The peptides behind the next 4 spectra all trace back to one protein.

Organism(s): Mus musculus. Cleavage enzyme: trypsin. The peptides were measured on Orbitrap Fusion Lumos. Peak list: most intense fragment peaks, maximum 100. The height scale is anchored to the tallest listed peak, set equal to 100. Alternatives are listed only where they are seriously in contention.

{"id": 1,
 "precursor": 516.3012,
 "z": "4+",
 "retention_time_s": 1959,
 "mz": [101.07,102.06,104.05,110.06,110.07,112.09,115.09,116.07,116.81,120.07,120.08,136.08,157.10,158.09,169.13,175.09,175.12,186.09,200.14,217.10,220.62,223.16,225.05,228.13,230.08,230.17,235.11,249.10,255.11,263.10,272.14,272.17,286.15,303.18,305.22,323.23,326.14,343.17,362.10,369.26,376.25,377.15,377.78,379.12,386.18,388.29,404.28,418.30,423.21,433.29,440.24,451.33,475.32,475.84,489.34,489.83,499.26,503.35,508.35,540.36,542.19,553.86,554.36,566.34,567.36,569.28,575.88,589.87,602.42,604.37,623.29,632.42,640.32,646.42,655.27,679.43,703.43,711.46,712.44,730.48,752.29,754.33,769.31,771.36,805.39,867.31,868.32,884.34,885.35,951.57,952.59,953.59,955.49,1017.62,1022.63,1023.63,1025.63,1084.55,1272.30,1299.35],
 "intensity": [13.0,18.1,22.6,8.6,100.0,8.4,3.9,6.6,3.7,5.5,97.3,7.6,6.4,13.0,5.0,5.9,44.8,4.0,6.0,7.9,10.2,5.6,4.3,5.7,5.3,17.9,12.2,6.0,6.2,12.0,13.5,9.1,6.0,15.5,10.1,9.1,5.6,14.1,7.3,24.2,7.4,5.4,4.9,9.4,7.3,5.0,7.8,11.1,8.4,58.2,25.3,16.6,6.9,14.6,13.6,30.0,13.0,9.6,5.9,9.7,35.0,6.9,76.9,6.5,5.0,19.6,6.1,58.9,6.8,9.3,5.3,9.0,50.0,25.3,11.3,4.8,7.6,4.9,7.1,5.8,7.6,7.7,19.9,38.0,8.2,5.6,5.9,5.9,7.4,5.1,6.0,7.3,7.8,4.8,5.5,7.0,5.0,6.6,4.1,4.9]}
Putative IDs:
  (+304.21)-K(+304.21)QLEALMAEHQR (confidence 99%)
Annotated peaks: 110.07: imm(H), 554.36: b4^2, 589.87: b5^2, 433.29: b2^2, 640.32: y5, 175.12: y1, 771.36: y6, 489.83: b3^2, 646.42: b6^2, 440.24: y3, 369.26: b1^2, 104.05: imm(M), 569.28: y4, 102.06: imm(E), 303.18: y2, 101.07: imm(Q), 158.09: y1-NH3, 220.62: y3^2, 305.22: cleaved tag, 423.21: y3-NH3, 112.09: imm(R-NH3), 955.49: y8, 754.33: y6-NH3, 703.43: b7-NH3^2, 386.18: y6^2, 286.15: y2-NH3, 623.29: y5-NH3

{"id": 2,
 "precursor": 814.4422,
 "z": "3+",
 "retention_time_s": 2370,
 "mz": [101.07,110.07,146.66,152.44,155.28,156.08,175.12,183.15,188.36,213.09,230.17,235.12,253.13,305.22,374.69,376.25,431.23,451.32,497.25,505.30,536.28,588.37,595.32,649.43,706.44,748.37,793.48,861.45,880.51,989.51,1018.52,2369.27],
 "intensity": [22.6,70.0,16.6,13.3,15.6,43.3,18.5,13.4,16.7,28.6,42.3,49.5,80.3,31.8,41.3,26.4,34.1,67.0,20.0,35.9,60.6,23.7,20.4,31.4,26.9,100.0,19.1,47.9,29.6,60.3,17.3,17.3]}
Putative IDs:
  (+304.21)-AC(+57.02)PDLQLSATSISSGPTK(+304.21) (confidence 90%)
Annotated peaks: 748.37: b4, 451.32: y1, 536.28: b2, 989.51: b6, 861.45: b5, 305.22: cleaved tag, 649.43: y3, 880.51: y6, 213.09: int(PD), 706.44: y4, 376.25: b1, 101.07: imm(Q), 793.48: y5

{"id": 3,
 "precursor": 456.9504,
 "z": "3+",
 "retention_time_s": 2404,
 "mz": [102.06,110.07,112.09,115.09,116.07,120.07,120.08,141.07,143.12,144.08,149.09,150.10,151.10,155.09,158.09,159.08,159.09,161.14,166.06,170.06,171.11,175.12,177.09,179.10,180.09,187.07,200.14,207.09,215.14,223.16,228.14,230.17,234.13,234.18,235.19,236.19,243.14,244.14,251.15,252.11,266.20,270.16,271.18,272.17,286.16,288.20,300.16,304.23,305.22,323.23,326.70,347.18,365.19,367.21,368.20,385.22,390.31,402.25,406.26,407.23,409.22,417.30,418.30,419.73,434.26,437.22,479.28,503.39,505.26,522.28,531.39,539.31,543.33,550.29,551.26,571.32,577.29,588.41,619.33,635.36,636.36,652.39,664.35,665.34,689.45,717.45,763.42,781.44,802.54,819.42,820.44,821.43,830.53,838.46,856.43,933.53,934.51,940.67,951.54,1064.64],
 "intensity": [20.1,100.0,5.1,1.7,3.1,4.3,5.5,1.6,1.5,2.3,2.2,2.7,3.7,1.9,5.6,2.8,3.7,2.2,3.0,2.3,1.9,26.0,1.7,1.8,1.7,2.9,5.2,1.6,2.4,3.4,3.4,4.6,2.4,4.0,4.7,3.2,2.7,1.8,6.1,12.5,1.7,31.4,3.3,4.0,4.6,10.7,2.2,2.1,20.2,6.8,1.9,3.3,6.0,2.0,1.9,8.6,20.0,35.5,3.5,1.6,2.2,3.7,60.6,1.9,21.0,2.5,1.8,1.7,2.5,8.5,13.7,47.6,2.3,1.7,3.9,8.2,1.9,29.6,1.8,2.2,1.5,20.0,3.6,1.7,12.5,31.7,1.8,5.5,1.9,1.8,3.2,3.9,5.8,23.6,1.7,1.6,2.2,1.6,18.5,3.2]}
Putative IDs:
  (+304.21)-LLGELHNLR (confidence 99%)
Annotated peaks: 110.07: imm(H), 418.30: b1, 539.31: y4, 402.25: y3, 717.45: b4, 270.16: y4^2, 588.41: b3, 175.12: y1, 838.46: y7, 305.22: cleaved tag, 102.06: imm(E), 390.31: a1, 652.39: y5, 951.54: y8, 531.39: b2, 689.45: a4, 252.11: int(HN), 288.20: y2, 385.22: y3-NH3, 522.28: y4-NH3, 251.15: int(LH), 365.19: int(LHN), 830.53: b5, 158.09: y1-NH3, 781.44: y6, 200.14: int(NL-CO), 112.09: imm(R-NH3), 821.43: y7-NH3, 223.16: int(LH-CO), 228.14: int(NL), 271.18: y2-NH3, 187.07: int(GE), 159.08: int(GE-CO), 243.14: int(EL), 437.22: int(GELH), 215.14: int(EL-CO), 934.51: y8-NH3, 635.36: y5-NH3, 326.70: y5^2, 419.73: y7^2, 171.11: int(LG), 802.54: a5, 763.42: y6-H2O, 503.39: a2, 933.53: y8-H2O, 143.12: int(LG-CO)

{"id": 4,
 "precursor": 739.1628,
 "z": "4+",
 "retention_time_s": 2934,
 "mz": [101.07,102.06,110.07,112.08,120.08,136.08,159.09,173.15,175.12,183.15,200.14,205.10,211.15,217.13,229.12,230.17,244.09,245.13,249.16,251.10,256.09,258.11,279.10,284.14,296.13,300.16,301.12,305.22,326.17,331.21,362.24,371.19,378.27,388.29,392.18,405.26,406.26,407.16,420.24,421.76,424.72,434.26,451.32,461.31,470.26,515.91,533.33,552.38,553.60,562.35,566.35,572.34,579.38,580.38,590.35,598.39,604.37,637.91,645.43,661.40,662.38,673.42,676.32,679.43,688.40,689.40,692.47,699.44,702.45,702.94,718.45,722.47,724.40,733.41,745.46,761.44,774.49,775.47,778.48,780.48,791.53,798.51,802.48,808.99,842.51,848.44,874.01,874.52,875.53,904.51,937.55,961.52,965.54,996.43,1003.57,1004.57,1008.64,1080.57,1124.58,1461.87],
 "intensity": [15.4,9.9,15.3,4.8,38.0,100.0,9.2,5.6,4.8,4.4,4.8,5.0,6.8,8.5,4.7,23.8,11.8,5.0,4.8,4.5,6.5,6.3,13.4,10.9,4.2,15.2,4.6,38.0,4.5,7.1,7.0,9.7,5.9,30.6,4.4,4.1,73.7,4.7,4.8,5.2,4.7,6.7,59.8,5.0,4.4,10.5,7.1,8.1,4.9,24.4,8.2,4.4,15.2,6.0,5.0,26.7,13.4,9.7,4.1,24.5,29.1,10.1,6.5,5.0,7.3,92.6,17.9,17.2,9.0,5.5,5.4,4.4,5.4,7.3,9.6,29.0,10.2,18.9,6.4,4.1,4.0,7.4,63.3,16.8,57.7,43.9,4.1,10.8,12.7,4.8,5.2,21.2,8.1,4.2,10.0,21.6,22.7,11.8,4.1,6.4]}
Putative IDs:
  (+304.21)-TPWLYDQEGGVEK(+304.21)PFFK(+304.21) (confidence 99%)
Annotated peaks: 136.08: imm(Y), 689.40: b3, 406.26: b1, 802.48: b4, 451.32: y1, 842.51: y4, 120.08: imm(F), 305.22: cleaved tag, 598.39: y2, 661.40: a3, 562.35: int(EK(+304.21)), 808.99: y9^2, 101.07: imm(Q), 279.10: int(YD), 244.09: int(DQ), 1080.57: b6, 284.14: int(PW), 774.49: a4, 102.06: imm(E), 637.91: y5^2, 745.46: y3, 159.09: imm(W), 217.13: int(PF-CO), 965.54: b5, 258.11: int(QE), 378.27: a1, 718.45: int(GVEK(+304.21)), 937.55: y11^2, 421.76: y4^2, 245.13: int(PF), 229.12: int(VE), 407.16: int(YDQ), 251.10: int(YD-CO), 392.18: int(LYD), 780.48: y8^2

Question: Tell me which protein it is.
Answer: Pericentriolar material 1 protein (Pcm1, Q9R0L6).